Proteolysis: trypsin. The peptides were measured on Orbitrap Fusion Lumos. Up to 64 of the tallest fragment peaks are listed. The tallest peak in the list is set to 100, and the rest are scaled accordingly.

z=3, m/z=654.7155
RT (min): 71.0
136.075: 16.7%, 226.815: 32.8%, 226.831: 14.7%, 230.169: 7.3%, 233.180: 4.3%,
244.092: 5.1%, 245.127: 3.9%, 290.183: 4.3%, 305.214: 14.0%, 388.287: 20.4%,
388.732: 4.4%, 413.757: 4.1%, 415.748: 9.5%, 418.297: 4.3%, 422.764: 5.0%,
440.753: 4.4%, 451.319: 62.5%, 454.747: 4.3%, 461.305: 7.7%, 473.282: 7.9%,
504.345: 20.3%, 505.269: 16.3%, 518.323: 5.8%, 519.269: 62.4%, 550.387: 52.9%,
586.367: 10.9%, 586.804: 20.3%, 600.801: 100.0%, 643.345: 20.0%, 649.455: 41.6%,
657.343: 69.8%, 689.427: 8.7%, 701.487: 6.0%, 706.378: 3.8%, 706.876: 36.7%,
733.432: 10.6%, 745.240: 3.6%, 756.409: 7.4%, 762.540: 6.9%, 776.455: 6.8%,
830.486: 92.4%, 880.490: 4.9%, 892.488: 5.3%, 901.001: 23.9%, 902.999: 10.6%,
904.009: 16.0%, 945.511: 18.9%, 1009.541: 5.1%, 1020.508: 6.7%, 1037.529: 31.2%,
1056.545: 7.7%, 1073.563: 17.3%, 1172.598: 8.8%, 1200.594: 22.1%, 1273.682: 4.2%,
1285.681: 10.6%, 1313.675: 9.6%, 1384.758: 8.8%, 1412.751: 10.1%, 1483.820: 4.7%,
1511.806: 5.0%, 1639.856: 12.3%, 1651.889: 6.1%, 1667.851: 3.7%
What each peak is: {"136.075": "Y immonium", "305.214": "cleaved tag", "451.319": "y1", "454.747": "b6^2", "519.269": "b7^2", "550.387": "y2", "600.801": "b8^2", "649.455": "y3", "657.343": "b9^2", "706.876": "b10^2", "756.409": "b11^2", "762.540": "y4", "1009.541": "a7", "1020.508": "b7-NH3", "1037.529": "b7", "1172.598": "a8", "1200.594": "b8", "1285.681": "a9", "1313.675": "b9", "1384.758": "a10", "1412.751": "b10", "1483.820": "y11-H2O", "1511.806": "b11"}
Top candidate: (+304.21)-RDGGFAEYIVVK(+304.21) (confident, 99%)
Precursor mass error: +0.8 ppm; Matched intensity: 55%; Backbone bonds with an ion: 6 of 11; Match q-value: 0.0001; Neutral mass: 1961.125 Da; Residues the ladder does not order: R1-A6